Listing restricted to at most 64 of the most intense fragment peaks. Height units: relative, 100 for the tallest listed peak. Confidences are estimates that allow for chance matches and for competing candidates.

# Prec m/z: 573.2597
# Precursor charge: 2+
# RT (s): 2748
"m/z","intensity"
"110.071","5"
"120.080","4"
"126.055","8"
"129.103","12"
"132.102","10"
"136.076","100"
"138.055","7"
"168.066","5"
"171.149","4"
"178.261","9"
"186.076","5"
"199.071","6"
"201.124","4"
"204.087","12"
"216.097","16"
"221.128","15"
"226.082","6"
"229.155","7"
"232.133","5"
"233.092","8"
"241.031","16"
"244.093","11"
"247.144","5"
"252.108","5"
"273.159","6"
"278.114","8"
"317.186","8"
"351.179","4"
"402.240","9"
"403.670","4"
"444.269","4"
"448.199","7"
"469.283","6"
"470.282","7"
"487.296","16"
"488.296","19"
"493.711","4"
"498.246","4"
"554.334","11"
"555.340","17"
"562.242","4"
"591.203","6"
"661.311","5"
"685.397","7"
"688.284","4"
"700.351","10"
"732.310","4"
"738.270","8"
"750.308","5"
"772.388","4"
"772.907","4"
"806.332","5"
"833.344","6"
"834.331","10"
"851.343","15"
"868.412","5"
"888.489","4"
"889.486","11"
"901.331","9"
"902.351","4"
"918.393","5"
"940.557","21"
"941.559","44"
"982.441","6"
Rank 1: YNDDKNTYI (99%)
PTMs: none | Formula: C50H72N12O19 | Calculated monoisotopic mass: 1144.5037 Da | Precursor mass error: +1.0 ppm | Explained intensity: 26% | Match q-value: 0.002 | Taxon: Homo sapiens | Neutral mass: 1144.505 Da
Fragment ions: 132.102 is y1; 868.412 is y7; 982.441 is y8; 278.114 is b2; 750.308 is b6; 851.343 is b7; 833.344 is b7-H2O; 834.331 is b7-NH3; 136.076 is imm Y

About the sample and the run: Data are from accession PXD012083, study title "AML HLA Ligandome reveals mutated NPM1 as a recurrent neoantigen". Sample source (organism): Homo sapiens. Conditions of this sample: clinical group: acute myeloid leukemia; extract: HLA-bound peptides (immunoprecipitation). The workflow contained no protease digestion step. MS/MS fragmentation: HCD.